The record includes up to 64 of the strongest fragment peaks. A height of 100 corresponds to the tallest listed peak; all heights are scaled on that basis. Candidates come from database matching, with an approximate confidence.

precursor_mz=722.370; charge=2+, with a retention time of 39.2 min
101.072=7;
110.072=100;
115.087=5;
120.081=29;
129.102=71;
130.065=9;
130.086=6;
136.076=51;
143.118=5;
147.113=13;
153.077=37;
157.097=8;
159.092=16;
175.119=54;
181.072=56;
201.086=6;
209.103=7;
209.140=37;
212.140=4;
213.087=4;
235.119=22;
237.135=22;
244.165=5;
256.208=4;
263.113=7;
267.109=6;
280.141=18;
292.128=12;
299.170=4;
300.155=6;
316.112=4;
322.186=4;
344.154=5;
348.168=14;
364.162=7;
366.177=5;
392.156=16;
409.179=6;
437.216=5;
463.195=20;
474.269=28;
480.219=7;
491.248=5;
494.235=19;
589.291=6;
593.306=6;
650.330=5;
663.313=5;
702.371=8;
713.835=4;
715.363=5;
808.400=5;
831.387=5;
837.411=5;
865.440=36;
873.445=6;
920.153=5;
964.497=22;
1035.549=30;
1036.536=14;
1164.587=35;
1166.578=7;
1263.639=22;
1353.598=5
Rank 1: (+43.01)-HVEAVYIDIADR [highly likely]
Chemical formula: C63H98N18O21
Monoisotopic mass: 1442.7154 Da
Bond coverage: 9 of 11
Protein match: Phosphatidylinositol transfer protein alpha isoform (PITPNA, Q00169)
Position in protein: 135-146
Organism: Homo sapiens
Observed mass: 1442.725 Da
Residues the ladder does not order: I9-D11
Fragment annotation:
101.072=7 ?;
110.072=100 immonium H;
115.087=5 ?;
120.081=29 ?;
129.102=71 ?;
130.065=9 ?;
130.086=6 ?;
136.076=51 immonium Y;
143.118=5 ?;
147.113=13 ?;
153.077=37 a1;
157.097=8 ?;
159.092=16 ?;
175.119=54 y1;
181.072=56 b1;
201.086=6 internal-EA;
209.103=7 ?;
209.140=37 ?;
212.140=4 ?;
213.087=4 ?;
235.119=22 ?;
237.135=22 ?;
244.165=5 ?;
256.208=4 ?;
263.113=7 ?;
267.109=6 ?;
280.141=18 b2;
292.128=12 ?;
299.170=4 ?;
300.155=6 internal-VEA;
316.112=4 ?;
322.186=4 ?;
344.154=5 y3-NH3;
348.168=14 ?;
364.162=7 ?;
366.177=5 ?;
392.156=16 ?;
409.179=6 b3;
437.216=5 ?;
463.195=20 ?;
474.269=28 y4;
480.219=7 b4;
491.248=5 internal-VYID;
494.235=19 ?;
589.291=6 y5;
593.306=6 ?;
650.330=5 ?;
663.313=5 ?;
702.371=8 y6;
713.835=4 ?;
715.363=5 ?;
808.400=5 ?;
831.387=5 ?;
837.411=5 b7-H2O;
865.440=36 y7;
873.445=6 ?;
920.153=5 ?;
964.497=22 y8;
1035.549=30 y9;
1036.536=14 ?;
1164.587=35 y10;
1166.578=7 ?;
1263.639=22 y11;
1353.598=5 ?

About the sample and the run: Sample source (organism): Homo sapiens. Recorded for this sample: material: lung tissue; clinical group: adjacent non-tumor lung; method: label-free LC-MS/MS, Q Exactive, basic reversed-phase fractionation; fraction: bRPLC fraction 08. The sample was digested using trypsin. Fragmentation mode: HCD.